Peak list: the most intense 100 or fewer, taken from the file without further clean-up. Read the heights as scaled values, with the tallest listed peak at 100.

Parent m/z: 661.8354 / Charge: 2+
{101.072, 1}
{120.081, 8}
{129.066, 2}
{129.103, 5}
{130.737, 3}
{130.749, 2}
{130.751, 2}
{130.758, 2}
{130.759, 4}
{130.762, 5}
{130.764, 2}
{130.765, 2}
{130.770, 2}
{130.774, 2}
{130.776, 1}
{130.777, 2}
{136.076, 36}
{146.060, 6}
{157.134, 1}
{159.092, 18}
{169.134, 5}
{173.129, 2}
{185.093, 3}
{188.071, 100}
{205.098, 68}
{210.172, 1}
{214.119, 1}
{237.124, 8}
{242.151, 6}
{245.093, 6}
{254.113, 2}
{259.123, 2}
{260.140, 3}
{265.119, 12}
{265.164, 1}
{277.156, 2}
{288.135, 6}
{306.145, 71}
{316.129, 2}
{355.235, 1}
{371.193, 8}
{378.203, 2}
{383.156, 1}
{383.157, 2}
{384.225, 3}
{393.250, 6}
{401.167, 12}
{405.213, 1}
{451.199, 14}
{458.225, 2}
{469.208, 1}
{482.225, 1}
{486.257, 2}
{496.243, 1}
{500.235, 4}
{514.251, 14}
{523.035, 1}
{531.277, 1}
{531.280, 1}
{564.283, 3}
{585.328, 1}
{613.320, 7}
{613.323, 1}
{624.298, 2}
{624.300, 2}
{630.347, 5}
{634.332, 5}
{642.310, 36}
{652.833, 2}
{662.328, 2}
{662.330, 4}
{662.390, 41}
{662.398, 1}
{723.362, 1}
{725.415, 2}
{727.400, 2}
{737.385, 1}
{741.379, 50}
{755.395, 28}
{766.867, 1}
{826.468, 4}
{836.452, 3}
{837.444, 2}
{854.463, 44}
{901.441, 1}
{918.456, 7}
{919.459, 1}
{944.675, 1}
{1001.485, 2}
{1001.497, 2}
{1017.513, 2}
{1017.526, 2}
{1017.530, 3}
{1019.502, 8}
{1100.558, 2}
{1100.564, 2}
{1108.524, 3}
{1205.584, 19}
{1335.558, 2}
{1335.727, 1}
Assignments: 205.098 y1 +W, 306.145 y2 +T, 469.208 y3 +Y, 371.193 b4, 500.235 b5 +E, 613.320 b6 +L, 741.379 b7 +Q, 854.463 b8 +I, 1017.526 b9 +Y, 288.135 y2-18, 451.199 y3-18, 564.283 y4-18, 1108.524 y9-18, 1205.584 y10-18, 482.225 b5-18, 723.362 b7-18, 836.452 b8-18, 837.444 b8-17, 1100.564 b10-18, 169.134 a2, 585.328 a6, 826.468 a8, 652.833 prec-18(2+), 185.093 internal PS, 237.124 internal YT-28, 242.151 internal LQ, 265.119 internal YT, 277.156 internal IY, 355.235 internal LQI, 378.203 internal IYT, 401.167 internal PSSE, 405.213 internal QIY, 458.225 internal SELQ, 514.251 internal PSSEL, 642.310 internal PSSELQ, 101.072 imm(Q), 136.076 imm(Y), 159.092 imm(W)
Peptide: VPSSELQIYTW 0.99
Mods: none
Molecular formula: C62H91N13O19
Calculated monoisotopic mass: 1321.6554 Da
Precursor error: +0.6 ppm
Share of listed intensity explained: 60%
Backbone bonds with an ion: 7 of 10
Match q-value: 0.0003
Precursor neutral mass: 1321.656 Da
Order not fixed by the main ion series: V1-S4

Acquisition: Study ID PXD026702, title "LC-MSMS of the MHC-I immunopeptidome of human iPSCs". The sample under study is from Homo sapiens. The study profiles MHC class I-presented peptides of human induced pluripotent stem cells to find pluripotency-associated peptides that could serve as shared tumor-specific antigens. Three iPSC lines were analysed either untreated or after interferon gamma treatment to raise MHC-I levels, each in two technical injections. The analysis was done without digesting the sample with a protease. Acquired on Q Exactive HF.